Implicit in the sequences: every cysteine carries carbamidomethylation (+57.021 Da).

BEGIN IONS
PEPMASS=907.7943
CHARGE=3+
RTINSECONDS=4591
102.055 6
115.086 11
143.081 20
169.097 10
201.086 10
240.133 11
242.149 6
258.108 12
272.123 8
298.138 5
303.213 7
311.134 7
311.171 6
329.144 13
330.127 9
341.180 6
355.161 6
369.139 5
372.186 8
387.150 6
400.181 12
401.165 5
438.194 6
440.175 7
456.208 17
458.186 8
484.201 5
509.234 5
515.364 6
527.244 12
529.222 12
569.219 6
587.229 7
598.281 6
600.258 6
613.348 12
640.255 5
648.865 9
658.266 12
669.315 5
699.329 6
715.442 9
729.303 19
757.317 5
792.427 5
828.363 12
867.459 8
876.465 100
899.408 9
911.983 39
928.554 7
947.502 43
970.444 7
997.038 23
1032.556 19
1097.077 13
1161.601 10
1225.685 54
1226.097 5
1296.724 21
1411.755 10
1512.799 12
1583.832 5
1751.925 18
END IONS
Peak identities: imm E = 102.055 | a2 = 115.086 | b2 = 143.081 | int. AP = 169.097 | int. AE = 201.086 | int. AAP = 240.133 | int. AVA = 242.149 | int. AEG = 258.108 | b3 = 272.123 | int. PAE = 298.138 | y2 = 303.213 | b4-H2O = 311.134 | int. AAPA = 311.171 | b4 = 329.144 | int. AEE = 330.127 | int. PAAT = 341.180 | int. DAPA = 355.161 | a5 = 372.186 | int. EGAE = 387.150 | b5 = 400.181 | int. AEEA = 401.165 | int. PAATD = 456.208 | y4 = 515.364 | int. PAATDA = 527.244 | b6 = 529.222 | y11++ = 613.348 | b7-H2O = 640.255 | y12++ = 648.865 | b7 = 658.266 | y6 = 715.442 | b8 = 729.303 | y15++ = 792.427 | b9 = 828.363 | y17-H2O++ = 867.459 | y17++ = 876.465 | b10 = 899.408 | y18++ = 911.983 | y8 = 928.554 | y19++ = 947.502 | b11 = 970.444 | y20++ = 997.038 | y21++ = 1032.556 | y22++ = 1097.077 | y23++ = 1161.601 | y11 = 1225.685 | y12 = 1296.724 | y13 = 1411.755 | y14 = 1512.799 | y15 = 1583.832 | y17 = 1751.925
Top hit: AAEGAEEAVAAPAATDAPAENVAEIVRK (99%)
Theoretical neutral mass: 2720.3617 Da
Bonds covered: 19 of 27
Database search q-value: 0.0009
Source protein: Acyl carrier protein (AXG93_4697s1140, A0A176VNJ3)
Position in protein: 37-64
Organism: Marchantia polymorpha
Observed mass: 2720.361 Da
Termini: one end was not made by the enzyme
Residues whose order the peaks leave open: P12-A13, P18-E20, N21-V22, A23-E24, I25-V26, R27-K28

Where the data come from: Sample organism: Marchantia polymorpha. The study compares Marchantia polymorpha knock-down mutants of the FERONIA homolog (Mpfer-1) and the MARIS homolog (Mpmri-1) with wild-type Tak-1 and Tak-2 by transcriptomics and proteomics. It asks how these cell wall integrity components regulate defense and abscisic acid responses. Sample details: run type: fraction series; material: thallus with rhizoids; pooled conditions: Tak-1, Tak-2, Mpfer-1, Mpmri-1; extract: strong cation exchange fractionation; fraction: SCX fraction 5. Proteins were digested with trypsin. Data were collected with HCD fragmentation on Q Exactive Plus.